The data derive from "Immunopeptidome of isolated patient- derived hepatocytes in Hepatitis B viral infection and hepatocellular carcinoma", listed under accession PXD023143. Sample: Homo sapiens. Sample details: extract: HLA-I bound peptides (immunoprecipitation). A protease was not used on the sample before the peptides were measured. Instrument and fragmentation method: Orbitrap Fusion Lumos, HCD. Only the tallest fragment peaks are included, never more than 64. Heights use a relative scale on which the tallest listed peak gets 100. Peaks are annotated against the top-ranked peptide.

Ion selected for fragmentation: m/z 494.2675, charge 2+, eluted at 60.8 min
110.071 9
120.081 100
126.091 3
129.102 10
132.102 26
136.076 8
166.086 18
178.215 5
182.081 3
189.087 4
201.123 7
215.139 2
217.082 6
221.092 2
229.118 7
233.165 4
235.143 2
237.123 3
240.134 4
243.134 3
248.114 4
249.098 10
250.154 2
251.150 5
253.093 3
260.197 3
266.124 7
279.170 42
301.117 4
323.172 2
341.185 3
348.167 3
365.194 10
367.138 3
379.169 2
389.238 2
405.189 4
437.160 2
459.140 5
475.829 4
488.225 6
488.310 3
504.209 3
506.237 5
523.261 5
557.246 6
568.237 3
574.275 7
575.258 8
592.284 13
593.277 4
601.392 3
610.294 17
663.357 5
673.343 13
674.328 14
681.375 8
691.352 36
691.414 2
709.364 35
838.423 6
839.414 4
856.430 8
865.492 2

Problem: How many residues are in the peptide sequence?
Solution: Length: 9 residues.

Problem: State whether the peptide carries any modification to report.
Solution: No, there is none to report.

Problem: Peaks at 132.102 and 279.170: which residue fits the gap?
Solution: Gap 147.068: phenylalanine (F), residue mass 147.068.

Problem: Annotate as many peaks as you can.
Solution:
ion	m/z
Imm-H	110.07
Imm-F	120.08
y1	132.10
internal TS	189.09
b2-H2O	248.11
b2-NH3	249.10
b2	266.12
y2	279.17
b3-NH3	348.17
b3	365.19
b4-NH3	405.19
b5-NH3	506.24
b5	523.26
b6-H2O	592.28
b6	610.29
b7-H2O	691.35
b7	709.36
b8-H2O	838.42
b8	856.43

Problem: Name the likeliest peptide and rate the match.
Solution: QHVGTSVFL (99%)

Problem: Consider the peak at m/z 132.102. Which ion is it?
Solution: m/z 132.102 is identified as y1, representing the last residue (L), charge 1+.